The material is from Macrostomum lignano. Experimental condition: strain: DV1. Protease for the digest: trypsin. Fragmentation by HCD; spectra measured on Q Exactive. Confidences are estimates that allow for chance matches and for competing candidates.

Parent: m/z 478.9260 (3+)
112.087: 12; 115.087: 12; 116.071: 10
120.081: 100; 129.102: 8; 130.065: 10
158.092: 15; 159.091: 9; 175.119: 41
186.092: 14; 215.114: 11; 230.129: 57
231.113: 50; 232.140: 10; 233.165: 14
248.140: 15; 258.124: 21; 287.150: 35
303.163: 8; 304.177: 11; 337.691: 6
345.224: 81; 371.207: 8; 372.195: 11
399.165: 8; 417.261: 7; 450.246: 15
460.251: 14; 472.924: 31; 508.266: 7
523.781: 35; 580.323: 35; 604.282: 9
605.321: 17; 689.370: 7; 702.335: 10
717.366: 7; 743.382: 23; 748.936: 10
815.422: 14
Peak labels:
120.081,immonium F
345.224,y(3)
175.119,y(1)
580.323,y(9)++
523.781,y(8)++
472.924,prec-H2O+++
743.382,y(6)
258.124,b(2)-H2O
158.092,y(1)-NH3
248.140,a(2)
450.246,y(7)++
460.251,y(4)
112.087,immonium R-NH3
215.114,y(2)-NH3
304.177,internal FR
372.195,y(6)++
232.140,y(2)
159.091,immonium W
399.165,internal PWD
371.207,b(3)-H2O
417.261,internal LFR
337.691,b(5)-H2O++
Leading candidate: QFLFRPWDIGR (prob. 99%)
Modified residues: none | Formula: C69H99N19O15 | Calculated monoisotopic mass: 1433.7568 Da | Observed mass: 1433.756 Da